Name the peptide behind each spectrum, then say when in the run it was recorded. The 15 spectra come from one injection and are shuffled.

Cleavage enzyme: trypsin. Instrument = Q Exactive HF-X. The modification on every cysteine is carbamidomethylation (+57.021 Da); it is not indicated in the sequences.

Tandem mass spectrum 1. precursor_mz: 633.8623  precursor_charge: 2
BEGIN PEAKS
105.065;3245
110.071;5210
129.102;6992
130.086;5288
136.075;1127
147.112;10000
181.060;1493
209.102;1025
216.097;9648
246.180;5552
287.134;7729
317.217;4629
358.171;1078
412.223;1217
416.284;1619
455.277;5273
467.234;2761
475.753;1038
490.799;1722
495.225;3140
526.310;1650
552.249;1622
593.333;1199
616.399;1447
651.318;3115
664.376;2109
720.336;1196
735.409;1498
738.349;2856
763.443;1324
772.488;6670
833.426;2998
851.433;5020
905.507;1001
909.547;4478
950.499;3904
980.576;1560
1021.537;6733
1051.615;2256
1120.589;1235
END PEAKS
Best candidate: SQAAHGVSIVAVK (secure, 99%)
Peak identities:
y_1	147.11
b_2	216.10
b_3	287.13
y_1-H2O	129.10
b_11	1021.54
y_8	772.49
y_2	246.18
y_1-NH3	130.09
y_9²⁺	455.28
imm H	110.07
b_9	851.43
y_3	317.22
y_9	909.55
b_10	950.50
b_5	495.23
b_7	651.32
b_9-H2O	833.43
b_8	738.35
a_5	467.23
y_11	1051.62
y_10²⁺	490.80
y_11²⁺	526.31
b_6	552.25
y_4	416.28
y_10	980.58
y_6	616.40
b_8-H2O	720.34
b_4	358.17
b_10²⁺	475.75
AH internal	209.10
tR = 26.4 min

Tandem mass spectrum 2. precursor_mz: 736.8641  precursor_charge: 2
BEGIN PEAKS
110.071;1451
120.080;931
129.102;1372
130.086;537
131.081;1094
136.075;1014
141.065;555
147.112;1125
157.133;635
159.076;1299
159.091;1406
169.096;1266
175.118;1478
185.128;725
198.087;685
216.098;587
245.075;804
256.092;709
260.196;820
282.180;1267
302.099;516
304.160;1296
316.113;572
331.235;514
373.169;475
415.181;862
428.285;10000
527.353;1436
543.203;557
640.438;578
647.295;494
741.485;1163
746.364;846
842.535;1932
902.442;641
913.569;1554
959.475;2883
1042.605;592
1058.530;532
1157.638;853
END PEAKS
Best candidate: IADDVGGVVLDDER (secure, 99%)
Peak identities:
y_9	959.48
y_1	175.12
y_2	304.16
b_4	415.18
y_6	746.36
b_2	185.13
a_2	157.13
ADD internal	302.10
y_5	647.30
Likely also present: ASGTDEATTLVPAIK [z=2] - y_1 147.11, b_2 159.08, b_3 216.10, y_2 260.20, y_3 331.24, y_4 428.29, y_5 527.35, y_6 640.44, y_7 741.49, y_8 842.54, y_9 913.57, y_10 1042.61, y_11 1157.64
tR = 39.5 min

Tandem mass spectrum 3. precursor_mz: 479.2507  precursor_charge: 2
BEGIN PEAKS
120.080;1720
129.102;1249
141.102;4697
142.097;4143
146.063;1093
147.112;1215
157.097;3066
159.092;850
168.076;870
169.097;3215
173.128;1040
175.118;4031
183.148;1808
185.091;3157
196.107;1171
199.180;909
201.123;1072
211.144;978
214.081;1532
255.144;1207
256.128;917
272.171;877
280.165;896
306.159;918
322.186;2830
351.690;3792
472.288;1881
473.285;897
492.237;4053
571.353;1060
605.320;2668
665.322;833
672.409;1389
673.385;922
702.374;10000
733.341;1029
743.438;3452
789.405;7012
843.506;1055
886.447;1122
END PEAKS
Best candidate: APSPLWMR (secure, 99%)
Peak identities:
y_5	702.37
y_6	789.41
a_2	141.10
y_3	492.24
y_1	175.12
y_5²⁺	351.69
b_2	169.10
PS internal	185.09
PS-CO internal	157.10
y_4	605.32
PL-CO internal	183.15
PL internal	211.14
y_2	306.16
b_3	256.13
imm W	159.09
tR = 40.0 min

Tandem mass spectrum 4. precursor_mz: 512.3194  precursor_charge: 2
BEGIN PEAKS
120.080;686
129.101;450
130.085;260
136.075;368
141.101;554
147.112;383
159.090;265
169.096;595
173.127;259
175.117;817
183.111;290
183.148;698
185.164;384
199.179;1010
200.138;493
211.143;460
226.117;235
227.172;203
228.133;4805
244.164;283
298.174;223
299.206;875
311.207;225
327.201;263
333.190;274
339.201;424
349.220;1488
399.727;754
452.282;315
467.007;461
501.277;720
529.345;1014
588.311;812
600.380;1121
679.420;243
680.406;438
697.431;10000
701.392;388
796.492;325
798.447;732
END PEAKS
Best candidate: GGLVPAGLLAR (secure, 99%)
Peak identities:
y_7	697.43
b_3	228.13
y_7²⁺	349.22
y_6	600.38
y_5	529.35
LL-CO internal	199.18
a_4	299.21
y_1	175.12
PA internal	169.10
PA-CO internal	141.10
a_3	200.14
y_7-NH3	680.41
PAGL internal	339.20
y_8	796.49
PAGLL internal	452.28
b_4	327.20
PAG internal	226.12
LL internal	227.17
tR = 44.6 min

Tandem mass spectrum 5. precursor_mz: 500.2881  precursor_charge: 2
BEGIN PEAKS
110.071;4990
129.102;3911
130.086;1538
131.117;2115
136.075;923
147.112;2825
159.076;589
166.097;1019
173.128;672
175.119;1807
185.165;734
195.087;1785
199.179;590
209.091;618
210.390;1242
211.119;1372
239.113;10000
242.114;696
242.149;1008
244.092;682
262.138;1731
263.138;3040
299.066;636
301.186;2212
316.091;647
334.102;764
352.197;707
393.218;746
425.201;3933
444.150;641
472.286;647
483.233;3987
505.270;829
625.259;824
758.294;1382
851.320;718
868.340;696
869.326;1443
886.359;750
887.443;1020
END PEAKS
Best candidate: LTHLYAPGK (probable, 90%)
Peak identities:
imm H	110.07
y_1-H2O	129.10
y_1	147.11
y_3	301.19
y_1-NH3	130.09
imm Y	136.08
y_7²⁺	393.22
b_3	352.20
tR = 23.7 min

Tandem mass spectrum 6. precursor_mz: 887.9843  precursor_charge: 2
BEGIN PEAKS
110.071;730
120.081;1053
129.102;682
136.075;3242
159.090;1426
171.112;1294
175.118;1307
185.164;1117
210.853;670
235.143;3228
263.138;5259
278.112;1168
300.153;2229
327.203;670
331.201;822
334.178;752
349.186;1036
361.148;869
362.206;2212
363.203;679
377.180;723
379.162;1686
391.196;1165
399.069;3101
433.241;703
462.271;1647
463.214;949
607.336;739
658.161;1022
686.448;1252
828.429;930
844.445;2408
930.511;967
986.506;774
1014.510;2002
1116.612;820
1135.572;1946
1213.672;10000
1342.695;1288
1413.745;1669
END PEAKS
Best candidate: VYVAEPSVEDTIAILR (secure, 99%)
Peak identities:
y_11	1213.67
b_2	263.14
imm Y	136.08
a_2	235.14
VAE internal	300.15
b_3	362.21
y_13	1413.75
y_1	175.12
VA internal	171.11
y_12	1342.70
y_6	686.45
y_8	930.51
YVAE internal	463.21
y_10	1116.61
y_11²⁺	607.34
b_4	433.24
tR = 52.6 min

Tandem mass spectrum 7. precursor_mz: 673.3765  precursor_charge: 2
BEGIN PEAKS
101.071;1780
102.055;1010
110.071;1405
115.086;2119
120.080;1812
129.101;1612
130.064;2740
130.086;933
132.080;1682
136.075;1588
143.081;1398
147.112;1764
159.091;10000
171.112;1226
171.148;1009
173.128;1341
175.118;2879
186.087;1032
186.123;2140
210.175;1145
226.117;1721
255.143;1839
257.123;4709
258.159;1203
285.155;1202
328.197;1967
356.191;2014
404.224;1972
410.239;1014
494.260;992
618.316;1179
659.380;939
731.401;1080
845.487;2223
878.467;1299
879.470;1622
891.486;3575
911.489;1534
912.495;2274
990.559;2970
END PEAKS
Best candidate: AANVVGVQIEFAK (secure, 99%)
Peak identities:
b_3	257.12
y_8	891.49
y_9	990.56
a_2	115.09
b_4	356.19
a_4	328.20
imm F	120.08
imm Q	101.07
y_1	147.11
y_1-H2O	129.10
b_2	143.08
ANV internal	285.16
imm E	102.06
y_4	494.26
y_1-NH3	130.09
tR = 43.0 min

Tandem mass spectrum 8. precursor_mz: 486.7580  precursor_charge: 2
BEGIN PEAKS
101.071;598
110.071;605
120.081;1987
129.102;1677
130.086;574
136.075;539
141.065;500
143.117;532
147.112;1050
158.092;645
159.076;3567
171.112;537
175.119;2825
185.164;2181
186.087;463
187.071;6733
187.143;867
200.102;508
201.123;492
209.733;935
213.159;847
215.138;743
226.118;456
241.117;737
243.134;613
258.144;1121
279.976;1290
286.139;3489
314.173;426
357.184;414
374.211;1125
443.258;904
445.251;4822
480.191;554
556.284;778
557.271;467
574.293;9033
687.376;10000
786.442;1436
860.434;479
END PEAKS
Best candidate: DAVIEAAQR (secure, 99%)
Peak identities:
y_6	687.38
y_5	574.29
b_2	187.07
y_4	445.25
a_2	159.08
b_3	286.14
y_1	175.12
VI-CO internal	185.16
y_7	786.44
y_3	374.21
a_3	258.14
VI internal	213.16
y_5-H2O	556.28
IE-CO internal	215.14
y_1-NH3	158.09
IE internal	243.13
imm Q	101.07
AV internal	171.11
AV-CO internal	143.12
AQ internal	200.10
y_5-NH3	557.27
IEA internal	314.17
y_3-NH3	357.18
tR = 25.5 min

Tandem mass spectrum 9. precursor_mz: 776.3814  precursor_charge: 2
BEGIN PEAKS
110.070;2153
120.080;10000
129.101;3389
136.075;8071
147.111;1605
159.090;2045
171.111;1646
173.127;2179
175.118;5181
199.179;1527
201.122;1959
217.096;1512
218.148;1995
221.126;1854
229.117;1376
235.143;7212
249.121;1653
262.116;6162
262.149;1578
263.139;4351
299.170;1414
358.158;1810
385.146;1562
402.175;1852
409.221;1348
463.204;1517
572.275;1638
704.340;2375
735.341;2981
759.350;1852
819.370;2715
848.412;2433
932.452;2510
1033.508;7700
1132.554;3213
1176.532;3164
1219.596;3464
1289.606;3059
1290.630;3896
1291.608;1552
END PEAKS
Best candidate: FNASVGQIYYFSR (secure, 99%)
Peak identities:
imm F	120.08
imm Y	136.08
y_8	1033.51
b_2	262.12
y_1	175.12
b_11	1290.63
y_10	1219.60
y_9	1132.55
y_5	735.34
y_6	848.41
b_7	704.34
b_4-H2O	402.18
y_4	572.28
y_2	262.15
GQI internal	299.17
y_3	409.22
tR = 46.4 min

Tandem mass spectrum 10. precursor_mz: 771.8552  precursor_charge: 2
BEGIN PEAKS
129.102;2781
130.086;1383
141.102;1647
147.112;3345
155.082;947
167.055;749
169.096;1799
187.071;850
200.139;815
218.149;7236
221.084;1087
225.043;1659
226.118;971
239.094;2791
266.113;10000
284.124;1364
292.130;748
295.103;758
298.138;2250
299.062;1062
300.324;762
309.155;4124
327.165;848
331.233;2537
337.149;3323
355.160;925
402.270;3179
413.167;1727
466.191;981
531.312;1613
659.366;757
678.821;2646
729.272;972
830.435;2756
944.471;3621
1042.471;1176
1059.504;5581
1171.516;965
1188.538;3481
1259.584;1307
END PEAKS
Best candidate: EGPAEDNGNQEAIAK (secure, 99%)
Peak identities:
b_3-H2O	266.11
y_2	218.15
y_10	1059.50
y_9	944.47
y_11	1188.54
y_1	147.11
b_4-H2O	337.15
y_4	402.27
y_1-H2O	129.10
y_8	830.44
y_13²⁺	678.82
y_3	331.23
PAE internal	298.14
PA internal	169.10
PAED internal	413.17
PA-CO internal	141.10
y_5	531.31
y_1-NH3	130.09
b_3	284.12
y_12	1259.58
y_10-NH3	1042.47
b_5-H2O	466.19
GPA internal	226.12
y_11-NH3	1171.52
GP internal	155.08
b_4	355.16
b_2	187.07
a_4	327.17
y_2-H2O	200.14
y_6	659.37
tR = 21.8 min

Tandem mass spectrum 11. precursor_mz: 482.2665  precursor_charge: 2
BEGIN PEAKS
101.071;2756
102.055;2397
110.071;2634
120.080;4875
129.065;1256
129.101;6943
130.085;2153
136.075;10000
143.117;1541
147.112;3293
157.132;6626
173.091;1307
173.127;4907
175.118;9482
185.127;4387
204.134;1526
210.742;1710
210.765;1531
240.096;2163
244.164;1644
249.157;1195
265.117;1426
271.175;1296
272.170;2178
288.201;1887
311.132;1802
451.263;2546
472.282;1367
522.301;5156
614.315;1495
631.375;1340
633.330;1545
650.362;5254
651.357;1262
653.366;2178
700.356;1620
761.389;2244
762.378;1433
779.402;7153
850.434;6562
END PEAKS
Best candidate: LAEQAYLR (secure, 99%)
Peak identities:
imm Y	136.08
y_1	175.12
y_6	779.40
a_2	157.13
y_7	850.43
y_5	650.36
y_4	522.30
b_2	185.13
imm Q	101.07
y_3	451.26
imm E	102.06
y_6-H2O	761.39
y_2	288.20
y_5-NH3	633.33
y_6-NH3	762.38
y_2-NH3	271.18
tR = 30.5 min

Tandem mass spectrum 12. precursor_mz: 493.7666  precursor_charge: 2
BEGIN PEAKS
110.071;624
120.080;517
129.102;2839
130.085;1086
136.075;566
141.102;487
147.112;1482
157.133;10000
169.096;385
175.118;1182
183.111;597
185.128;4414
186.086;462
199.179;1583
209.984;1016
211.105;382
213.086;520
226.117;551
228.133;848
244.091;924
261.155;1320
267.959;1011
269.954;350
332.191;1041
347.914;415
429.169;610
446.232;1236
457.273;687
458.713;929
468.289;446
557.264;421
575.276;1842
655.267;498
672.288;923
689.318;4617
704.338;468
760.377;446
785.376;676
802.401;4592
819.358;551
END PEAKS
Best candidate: ALLNENANK (secure, 99%)
Peak identities:
a_2	157.13
y_6	689.32
y_7	802.40
b_2	185.13
y_1-H2O	129.10
y_5	575.28
y_1	147.11
y_2	261.16
y_4	446.23
y_1-NH3	130.09
y_3	332.19
NE internal	244.09
y_6-NH3	672.29
LN internal	228.13
y_7-NH3	785.38
NENA internal	429.17
NA internal	186.09
y_5-H2O	557.26
tR = 23.7 min

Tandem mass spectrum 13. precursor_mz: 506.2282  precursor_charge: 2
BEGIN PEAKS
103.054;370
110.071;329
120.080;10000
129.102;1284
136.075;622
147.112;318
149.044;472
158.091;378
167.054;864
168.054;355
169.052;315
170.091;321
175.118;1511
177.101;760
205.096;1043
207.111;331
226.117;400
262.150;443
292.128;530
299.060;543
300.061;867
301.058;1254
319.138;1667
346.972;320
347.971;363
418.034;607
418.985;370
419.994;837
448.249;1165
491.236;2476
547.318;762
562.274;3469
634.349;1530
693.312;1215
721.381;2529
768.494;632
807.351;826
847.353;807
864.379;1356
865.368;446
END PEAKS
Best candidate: FGNMAGQMR (secure, 99%)
Peak identities:
imm F	120.08
y_5	562.27
y_4	491.24
b_3	319.14
y_1	175.12
y_8	864.38
y_6	693.31
b_2	205.10
y_7	807.35
y_8-NH3	847.35
a_2	177.10
y_1-NH3	158.09
tR = 28.7 min

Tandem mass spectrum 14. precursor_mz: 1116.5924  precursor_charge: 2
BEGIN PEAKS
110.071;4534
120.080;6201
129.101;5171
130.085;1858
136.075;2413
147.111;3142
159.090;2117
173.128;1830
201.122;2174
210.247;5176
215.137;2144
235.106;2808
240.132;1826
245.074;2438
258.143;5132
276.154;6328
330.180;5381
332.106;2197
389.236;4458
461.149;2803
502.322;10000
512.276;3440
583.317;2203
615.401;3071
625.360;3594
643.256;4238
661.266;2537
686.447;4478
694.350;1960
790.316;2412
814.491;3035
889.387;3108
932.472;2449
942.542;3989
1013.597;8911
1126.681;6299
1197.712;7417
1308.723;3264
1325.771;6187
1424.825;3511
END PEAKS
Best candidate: FSLTDDEVQALAQQAILIEK (secure, 99%)
Peak identities:
y_4	502.32
y_9	1013.60
y_11	1197.71
y_2	276.15
y_10	1126.68
imm F	120.08
y_12	1325.77
b_3-H2O	330.18
y_1-H2O	129.10
y_2-H2O	258.14
y_6	686.45
y_3	389.24
y_8	942.54
y_13	1424.83
y_12-NH3	1308.72
y_1	147.11
b_8-H2O	889.39
y_5	615.40
y_7	814.49
b_2	235.11
TDDE internal	461.15
b_6-H2O	661.27
DE internal	245.07
b_7-H2O	790.32
TDD internal	332.11
SL internal	201.12
LT internal	215.14
y_1-NH3	130.09
SL-CO internal	173.13
tR = 57.5 min

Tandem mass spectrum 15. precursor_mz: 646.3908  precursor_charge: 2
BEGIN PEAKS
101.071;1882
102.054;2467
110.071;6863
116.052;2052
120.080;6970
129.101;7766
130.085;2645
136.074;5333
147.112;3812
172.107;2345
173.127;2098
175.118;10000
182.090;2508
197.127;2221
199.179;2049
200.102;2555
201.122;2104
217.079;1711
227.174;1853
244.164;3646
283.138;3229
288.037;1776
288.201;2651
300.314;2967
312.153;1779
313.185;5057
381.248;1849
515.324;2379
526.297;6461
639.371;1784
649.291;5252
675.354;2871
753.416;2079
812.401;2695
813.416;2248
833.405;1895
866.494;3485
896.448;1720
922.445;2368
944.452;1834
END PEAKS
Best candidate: QALIINLPGQPK (secure, 99%)
Peak identities:
y_1-H2O	129.10
y_5	526.30
b_3	313.19
y_1	147.11
y_2	244.16
y_8	866.49
PGQ internal	283.14
y_1-NH3	130.09
b_2	200.10
b_2-H2O	182.09
a_2	172.11
y_7	753.42
a_1	101.07
y_6	639.37
tR = 44.0 min